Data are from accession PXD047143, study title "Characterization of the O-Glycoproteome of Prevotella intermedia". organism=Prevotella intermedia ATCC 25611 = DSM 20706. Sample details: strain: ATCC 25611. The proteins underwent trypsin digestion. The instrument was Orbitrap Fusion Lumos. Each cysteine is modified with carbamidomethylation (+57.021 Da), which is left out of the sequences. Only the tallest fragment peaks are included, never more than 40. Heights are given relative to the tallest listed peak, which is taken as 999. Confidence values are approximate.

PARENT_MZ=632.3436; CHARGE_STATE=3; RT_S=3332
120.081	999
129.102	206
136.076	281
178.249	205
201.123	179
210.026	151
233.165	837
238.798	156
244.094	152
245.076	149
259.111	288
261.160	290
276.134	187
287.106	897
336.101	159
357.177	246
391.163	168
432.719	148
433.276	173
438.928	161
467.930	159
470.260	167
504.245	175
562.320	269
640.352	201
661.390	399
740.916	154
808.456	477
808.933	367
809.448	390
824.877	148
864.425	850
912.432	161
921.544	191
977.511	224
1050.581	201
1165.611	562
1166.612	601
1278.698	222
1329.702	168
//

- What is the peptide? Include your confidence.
  LFQDIIDELFVETGKK
Match probability: 0.99

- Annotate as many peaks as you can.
  120.081 -> immonium F, 129.102 -> y1-H2O, 233.165 -> a2, 244.094 -> internal QD, 245.076 -> internal DE, 261.160 -> b2, 276.134 -> internal FQ, 357.177 -> internal QDI, 391.163 -> internal FQD, 433.276 -> y4, 470.260 -> internal QDII, 504.245 -> b4, 562.320 -> y5, 661.390 -> y6, 808.456 -> y7, 808.933 -> y14-H2O(2+), 921.544 -> y8, 1050.581 -> y9, 1165.611 -> y10, 1166.612 -> y10 iso1, 1278.698 -> y11

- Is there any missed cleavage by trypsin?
  Yes; the enzyme missed 1, after K15.